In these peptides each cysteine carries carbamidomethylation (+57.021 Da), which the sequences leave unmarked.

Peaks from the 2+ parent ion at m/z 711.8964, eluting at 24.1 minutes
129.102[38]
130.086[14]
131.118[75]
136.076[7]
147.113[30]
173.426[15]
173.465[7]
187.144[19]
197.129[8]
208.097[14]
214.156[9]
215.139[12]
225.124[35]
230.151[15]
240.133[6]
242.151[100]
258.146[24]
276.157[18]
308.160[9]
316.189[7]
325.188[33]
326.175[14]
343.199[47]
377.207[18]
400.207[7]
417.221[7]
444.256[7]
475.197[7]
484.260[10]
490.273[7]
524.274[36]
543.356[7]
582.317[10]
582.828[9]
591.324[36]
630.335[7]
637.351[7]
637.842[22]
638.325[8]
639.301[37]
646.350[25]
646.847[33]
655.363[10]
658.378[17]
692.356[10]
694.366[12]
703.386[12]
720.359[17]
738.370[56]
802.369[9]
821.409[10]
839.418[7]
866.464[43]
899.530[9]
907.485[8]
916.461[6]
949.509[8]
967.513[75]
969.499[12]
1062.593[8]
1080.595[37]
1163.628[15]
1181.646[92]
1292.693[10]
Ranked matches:
* LQTLTKVN[+0.9840]FTEK (prob. 99%)
Modified residues: deamidation on N8
Chemical formula: C64H107N15O21
Monoisotopic mass: 1421.7766 Da
Precursor mass error: +1.2 ppm
Matched intensity: 76%
Bond coverage: 11 of 11
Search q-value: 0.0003
Protein's organism: Fusobacterium nucleatum
Observed mass: 1421.778 Da
Ion assignments:
y1: 147.113
y2: 276.157
y3: 377.207
y4: 524.274
y5: 639.301
y6: 738.370
y7: 866.464
y8: 967.513
y8 2+: 484.260
y9: 1080.595
y10: 1181.646
y10 2+: 591.324
y11 2+: 655.363
b2: 242.151
b3: 343.199
b8: 899.530
y1-H2O: 129.102
y1-NH3: 130.086
y2-H2O: 258.146
y6-H2O: 720.359
y8-H2O: 949.509
y9-H2O: 1062.593
y10-H2O: 1163.628
y10-H2O 2+: 582.317
y11-H2O 2+: 646.350
y11-NH3 2+: 646.847
b2-NH3: 225.124
b3-H2O: 325.188
b3-NH3: 326.175
b11-NH3 2+: 630.335
a2: 214.156
prec-NH3 2+: 703.386
int(TL-CO): 187.144
int(TL-H2O): 197.129
int(TL): 215.139
int(TK): 230.151
int(TLT): 316.189

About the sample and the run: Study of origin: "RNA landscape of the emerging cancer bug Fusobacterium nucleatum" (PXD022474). Organism of origin: Fusobacterium nucleatum subsp. nucleatum ATCC 23726. Conditions of this sample: strain: ATCC 23726. The peptides result from digestion with trypsin. The spectra come from Orbitrap Fusion, and fragmentation was by HCD.